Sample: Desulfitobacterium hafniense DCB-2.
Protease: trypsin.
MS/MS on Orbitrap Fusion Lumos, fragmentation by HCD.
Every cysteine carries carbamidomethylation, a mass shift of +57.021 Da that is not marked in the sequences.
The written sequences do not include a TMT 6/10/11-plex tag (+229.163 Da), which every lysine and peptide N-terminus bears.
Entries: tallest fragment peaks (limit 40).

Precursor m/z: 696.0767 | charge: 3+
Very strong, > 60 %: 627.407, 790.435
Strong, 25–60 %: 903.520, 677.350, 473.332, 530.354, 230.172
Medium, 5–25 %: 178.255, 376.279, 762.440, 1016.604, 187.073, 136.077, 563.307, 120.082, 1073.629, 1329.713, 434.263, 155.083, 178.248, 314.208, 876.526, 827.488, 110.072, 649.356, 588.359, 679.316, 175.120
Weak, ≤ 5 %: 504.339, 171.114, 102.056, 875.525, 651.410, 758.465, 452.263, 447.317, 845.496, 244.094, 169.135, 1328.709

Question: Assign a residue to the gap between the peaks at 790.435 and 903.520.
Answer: Spacing 113.085 -> leucine or isoleucine (L/I), residue mass 113.084.

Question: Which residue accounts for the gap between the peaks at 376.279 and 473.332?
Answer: A residue mass of 97.053, that of proline (P), matches the observed gap of 97.053.

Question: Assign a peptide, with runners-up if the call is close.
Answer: GFENLIIGEGSLPGPK
Reliability: 0.99

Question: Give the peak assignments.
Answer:
102.056	immonium E
120.082	immonium F
155.083	internal PG
171.114	internal IG
187.073	internal GE
230.172	tag ion
244.094	internal EN
314.208	y4++
376.279	y1
434.263	b2
473.332	y2
530.354	y3
563.307	b3
627.407	y4
649.356	a4
677.350	b4
762.440	a5
790.435	b5
875.525	a6
903.520	b6
1016.604	b7
1073.629	b8
1328.709	b11-H2O

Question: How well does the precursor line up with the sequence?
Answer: The calculated value is m/z 696.0698, and the resulting error is +9.9 ppm.

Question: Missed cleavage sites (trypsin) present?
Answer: Count: 0.

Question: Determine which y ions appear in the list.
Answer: y1, y2, y3 and y4.